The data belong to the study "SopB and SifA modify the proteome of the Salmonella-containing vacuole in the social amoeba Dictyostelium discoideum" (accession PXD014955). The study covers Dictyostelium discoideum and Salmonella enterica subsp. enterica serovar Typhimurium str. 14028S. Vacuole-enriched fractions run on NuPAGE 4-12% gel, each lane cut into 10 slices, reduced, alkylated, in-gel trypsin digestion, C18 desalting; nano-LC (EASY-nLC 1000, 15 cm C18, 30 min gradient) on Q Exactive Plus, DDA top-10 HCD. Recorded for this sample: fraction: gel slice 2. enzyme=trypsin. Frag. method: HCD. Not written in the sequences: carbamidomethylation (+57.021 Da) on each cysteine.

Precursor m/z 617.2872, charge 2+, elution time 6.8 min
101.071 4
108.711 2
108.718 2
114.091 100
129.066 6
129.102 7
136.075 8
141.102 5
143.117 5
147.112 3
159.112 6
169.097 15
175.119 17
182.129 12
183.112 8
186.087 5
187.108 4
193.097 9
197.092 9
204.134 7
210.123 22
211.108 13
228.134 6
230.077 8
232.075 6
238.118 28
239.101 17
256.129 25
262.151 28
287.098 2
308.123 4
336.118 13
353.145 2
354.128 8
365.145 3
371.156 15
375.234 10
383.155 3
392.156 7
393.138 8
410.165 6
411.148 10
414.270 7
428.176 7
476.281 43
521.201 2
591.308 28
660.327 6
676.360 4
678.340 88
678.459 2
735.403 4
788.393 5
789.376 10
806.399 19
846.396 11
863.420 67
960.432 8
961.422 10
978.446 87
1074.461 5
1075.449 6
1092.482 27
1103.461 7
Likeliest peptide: (+42.01)-VNDGQSDTISR - unlikely, 30%; something else - likely, 70%
Neutral mass: 1232.560 Da
Explained peaks: 101.071 [imm. Q]; 114.091 [a1]; 175.119 [y1]; 186.087 [internal-GQ]; 228.134 [a2]; 230.077 [internal-ND]; 238.118 [b2-H2O]; 239.101 [b2-NH3]; 256.129 [b2]; 262.151 [y2]; 287.098 [internal-NDG]; 353.145 [b3-H2O]; 354.128 [b3-NH3]; 371.156 [b3]; 375.234 [y3]; 410.165 [b4-H2O]; 411.148 [b4-NH3]; 428.176 [b4]; 476.281 [y4]; 591.308 [y5]; 660.327 [y6-H2O]; 678.340 [y6]; 788.393 [y7-H2O]; 789.376 [y7-NH3]; 806.399 [y7]; 846.396 [y8-NH3]; 863.420 [y8]; 960.432 [y9-H2O]; 961.422 [y9-NH3]; 978.446 [y9]; 1092.482 [y10]